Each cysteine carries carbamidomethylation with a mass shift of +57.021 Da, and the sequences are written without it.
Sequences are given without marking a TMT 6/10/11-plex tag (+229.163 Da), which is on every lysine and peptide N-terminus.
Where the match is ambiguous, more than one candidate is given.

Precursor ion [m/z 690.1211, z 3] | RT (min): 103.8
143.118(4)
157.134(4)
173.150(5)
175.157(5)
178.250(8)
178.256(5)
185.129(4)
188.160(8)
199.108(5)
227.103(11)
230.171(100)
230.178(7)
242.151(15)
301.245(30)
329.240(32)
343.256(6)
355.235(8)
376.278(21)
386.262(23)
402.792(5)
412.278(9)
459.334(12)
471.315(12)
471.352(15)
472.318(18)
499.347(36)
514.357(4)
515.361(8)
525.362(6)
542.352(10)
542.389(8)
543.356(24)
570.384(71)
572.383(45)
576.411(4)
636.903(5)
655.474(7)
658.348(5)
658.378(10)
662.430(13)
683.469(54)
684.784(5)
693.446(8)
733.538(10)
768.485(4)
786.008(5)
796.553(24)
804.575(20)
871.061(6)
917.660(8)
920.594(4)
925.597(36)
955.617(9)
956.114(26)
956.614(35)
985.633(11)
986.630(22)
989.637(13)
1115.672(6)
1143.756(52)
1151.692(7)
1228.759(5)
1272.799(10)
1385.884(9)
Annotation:
* 376.278 = y(1) +K
* 733.538 = y(2) +K
* 804.575 = y(3) +A
* 402.792 = y(3)^2
* 917.660 = y(4) +I
* 459.334 = y(4)^2
* 1143.756 = y(6) +PE
* 572.383 = y(6)^2
* 1272.799 = y(7) +E
* 636.903 = y(7)^2
* 1385.884 = y(8) +L
* 693.446 = y(8)^2
* 329.240 = b(1) +V
* 386.262 = b(2) +G
* 499.347 = b(3) +L
* 570.384 = b(4) +A
* 683.469 = b(5) +I
* 796.553 = b(6) +L
* 925.597 = b(7) +E
* 1151.692 = b(9) +PE
* 301.245 = a(1)
* 471.352 = a(3)
* 542.389 = a(4)
* 655.474 = a(5)
* 157.134 = internal LA-28
* 185.129 = internal LA
* 199.108 = internal EP-28
* 227.103 = internal EP
* 242.151 = internal GLA
* 355.235 = internal GLAI
* 768.485 = internal PEIAK
* 230.171 = tag ion
Sequence: VGLAILEPEIAKK
Estimated confidence: 0.99
Modified residues: only the fixed ones; Formula: C88[13C]12H173N18[15N]3O24; Theoretical neutral mass: 2067.3276 Da; Share of listed intensity explained: 69%; Bond coverage: 11 of 12; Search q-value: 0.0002; Source protein: Corrinoid protein DSY3155 (DSY3155, Q24SP8); Measured neutral mass: 2067.341 Da

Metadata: In terms of species, the sample is from Desulfitobacterium hafniense DCB-2. Sample details: strain: DCB-2; material: cells; extract: OFF-Gel peptide fraction; fraction: 07. Peptides were produced with trypsin as the protease. Setup: Orbitrap Fusion Lumos, HCD.